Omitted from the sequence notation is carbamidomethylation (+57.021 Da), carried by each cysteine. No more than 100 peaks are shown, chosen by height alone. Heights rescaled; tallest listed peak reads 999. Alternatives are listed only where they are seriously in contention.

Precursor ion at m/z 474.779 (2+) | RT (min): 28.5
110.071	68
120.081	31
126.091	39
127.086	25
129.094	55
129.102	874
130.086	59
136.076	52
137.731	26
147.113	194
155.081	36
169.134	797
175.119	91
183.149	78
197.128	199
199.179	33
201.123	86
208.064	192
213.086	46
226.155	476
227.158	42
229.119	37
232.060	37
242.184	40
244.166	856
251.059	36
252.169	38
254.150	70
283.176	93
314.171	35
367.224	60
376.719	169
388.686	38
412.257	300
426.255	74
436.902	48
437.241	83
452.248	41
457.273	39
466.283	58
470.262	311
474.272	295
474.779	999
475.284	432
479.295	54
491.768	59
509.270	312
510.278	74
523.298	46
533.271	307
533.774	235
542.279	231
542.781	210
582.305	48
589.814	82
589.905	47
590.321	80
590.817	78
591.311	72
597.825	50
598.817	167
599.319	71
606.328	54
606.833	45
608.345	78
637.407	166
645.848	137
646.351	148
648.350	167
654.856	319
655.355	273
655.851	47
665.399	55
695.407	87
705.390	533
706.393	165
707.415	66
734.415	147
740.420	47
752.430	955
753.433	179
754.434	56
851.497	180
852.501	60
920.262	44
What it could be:
  PVGPKPEPK, 99%
Calculated mass: 947.5440 Da | Backbone bonds with an ion: 6 of 8 | Species: Homo sapiens
What each peak is:
GP-CO internal	127.086
y1-H2O	129.102
y1-NH3	130.086
y1	147.113
GP internal	155.081
a2	169.134
b2	197.128
a3	226.155
a3 isotope	227.158
y2	244.166
b3	254.150
GPK internal	283.176
y7^2	376.719
y8^2	426.255
y4-H2O	452.248
y4	470.262
precursor^2	474.779
precursor^2 isotope	475.284
b5	479.295
y6	695.407
b7	705.390
b7 isotope	706.393
y7-H2O	734.415
y7	752.430
y7 isotope	753.433
y7 2nd isotope	754.434
y8	851.497
y8 isotope	852.501

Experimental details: Source species: Homo sapiens. Fragmentation used: HCD.